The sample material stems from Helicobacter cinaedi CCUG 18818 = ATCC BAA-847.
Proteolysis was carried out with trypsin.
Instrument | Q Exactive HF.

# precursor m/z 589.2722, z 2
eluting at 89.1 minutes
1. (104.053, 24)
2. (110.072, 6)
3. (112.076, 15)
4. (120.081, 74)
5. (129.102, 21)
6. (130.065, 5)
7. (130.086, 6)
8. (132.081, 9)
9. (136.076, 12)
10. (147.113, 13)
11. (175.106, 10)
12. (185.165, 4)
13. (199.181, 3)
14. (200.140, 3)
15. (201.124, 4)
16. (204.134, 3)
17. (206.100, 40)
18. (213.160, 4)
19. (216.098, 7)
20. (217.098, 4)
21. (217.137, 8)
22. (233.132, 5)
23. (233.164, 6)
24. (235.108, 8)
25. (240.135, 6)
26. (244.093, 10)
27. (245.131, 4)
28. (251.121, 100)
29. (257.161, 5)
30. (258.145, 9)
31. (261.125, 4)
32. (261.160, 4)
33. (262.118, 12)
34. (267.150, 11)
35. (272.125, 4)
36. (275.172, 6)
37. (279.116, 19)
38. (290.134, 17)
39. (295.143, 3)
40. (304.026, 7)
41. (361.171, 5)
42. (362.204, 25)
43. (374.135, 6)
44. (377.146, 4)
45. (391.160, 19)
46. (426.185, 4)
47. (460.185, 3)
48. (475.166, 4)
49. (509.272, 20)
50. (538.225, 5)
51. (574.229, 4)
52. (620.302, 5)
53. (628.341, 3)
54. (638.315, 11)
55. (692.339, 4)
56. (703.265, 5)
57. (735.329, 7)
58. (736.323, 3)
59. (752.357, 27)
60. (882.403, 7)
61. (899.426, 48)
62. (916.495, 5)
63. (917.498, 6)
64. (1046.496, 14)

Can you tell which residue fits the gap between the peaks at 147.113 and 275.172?
The spacing of 128.059 matches glutamine (Q), whose residue mass is 128.059.

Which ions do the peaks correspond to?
{"y_1 +K": 147.113, "y_2 +Q": 275.172, "y_3 +S": 362.204, "y_4 +F": 509.272, "y_5 +E": 638.315, "y_6 +N": 752.357, "y_7 +F": 899.426, "y_8 +F": 1046.496, "b_2 +MF": 279.116, "b_3 +F": 426.185, "y_1-H2O": 129.102, "y_1-NH3": 130.086, "y_2-H2O": 257.161, "y_2-NH3": 258.145, "y_5-H2O": 620.302, "y_6-NH3": 735.329, "y_7-NH3": 882.403, "a_2": 251.121, "internal-SQ": 216.098, "internal-FS-H2O": 217.098, "internal-FS": 235.108, "internal-NE": 244.093, "internal-FN": 262.118, "internal-FF-CO": 267.150, "internal-FF": 295.143, "internal-FNE": 391.160, "immonium M": 104.053, "immonium F": 120.081}

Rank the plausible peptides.
MFFNEFSQK (99%)